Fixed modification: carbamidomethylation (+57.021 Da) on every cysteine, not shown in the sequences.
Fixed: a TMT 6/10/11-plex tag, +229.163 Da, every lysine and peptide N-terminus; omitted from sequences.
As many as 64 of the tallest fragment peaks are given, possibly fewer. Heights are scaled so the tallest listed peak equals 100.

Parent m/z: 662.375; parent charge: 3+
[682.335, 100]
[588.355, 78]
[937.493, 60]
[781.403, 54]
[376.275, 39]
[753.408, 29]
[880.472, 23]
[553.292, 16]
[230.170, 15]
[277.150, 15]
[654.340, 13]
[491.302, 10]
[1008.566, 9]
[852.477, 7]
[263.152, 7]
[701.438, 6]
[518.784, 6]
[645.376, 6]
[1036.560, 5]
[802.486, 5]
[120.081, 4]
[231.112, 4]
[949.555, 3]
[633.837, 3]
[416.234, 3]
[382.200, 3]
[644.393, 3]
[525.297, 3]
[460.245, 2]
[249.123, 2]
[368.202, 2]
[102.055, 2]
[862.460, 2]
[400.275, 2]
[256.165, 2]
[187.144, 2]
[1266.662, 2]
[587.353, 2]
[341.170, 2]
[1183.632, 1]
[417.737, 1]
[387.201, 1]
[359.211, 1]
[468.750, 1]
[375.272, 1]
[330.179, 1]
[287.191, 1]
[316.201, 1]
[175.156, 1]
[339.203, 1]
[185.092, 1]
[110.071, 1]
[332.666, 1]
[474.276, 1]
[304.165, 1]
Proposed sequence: EGHEVVGVFTIPDK, confident, 99%
Modifications: only the fixed ones | Molecular formula: C85[13C]8H147N19[15N]2O26 | Calculated mass: 1984.1035 Da | Explained intensity: 94% | Bonds covered: 13 of 13 | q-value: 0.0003 | Protein: Cytosolic 10-formyltetrahydrofolate dehydrogenase (Aldh1l1, Q8R0Y6) | Protein positions: 22-35 | Organism: Mus musculus | Precursor neutral mass: 1984.103 Da | Stretches of unproven order: none
Peak annotations: [(102.055, "E immonium"), (110.071, "H immonium"), (120.081, "F immonium"), (230.170, "intact tag"), (231.112, "internal FT-H2O"), (249.123, "internal FT"), (256.165, "internal VVG"), (277.150, "b3^2+"), (304.165, "internal GVF"), (332.666, "b4-H2O^2+"), (359.211, "b1"), (376.275, "y1"), (382.200, "b5-H2O^2+"), (416.234, "b2"), (460.245, "b7-H2O^2+"), (474.276, "y2-NH3"), (491.302, "y2"), (518.784, "b8^2+"), (525.297, "a3"), (553.292, "b3"), (588.355, "y3"), (633.837, "b10-H2O^2+"), (654.340, "a4"), (682.335, "b4"), (701.438, "y4"), (753.408, "a5"), (781.403, "b5"), (802.486, "y5"), (852.477, "a6"), (862.460, "b6-H2O"), (880.472, "b6"), (937.493, "b7"), (949.555, "y6"), (1008.566, "a8"), (1036.560, "b8"), (1183.632, "b9"), (1266.662, "b10-H2O")]

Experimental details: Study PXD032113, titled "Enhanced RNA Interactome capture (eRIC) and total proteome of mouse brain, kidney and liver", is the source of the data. This sample is of Mus musculus origin. Experimental condition: strain: C57BL/6J; genotype: wild type. enzyme=trypsin. Spectra were acquired on Orbitrap Fusion Lumos.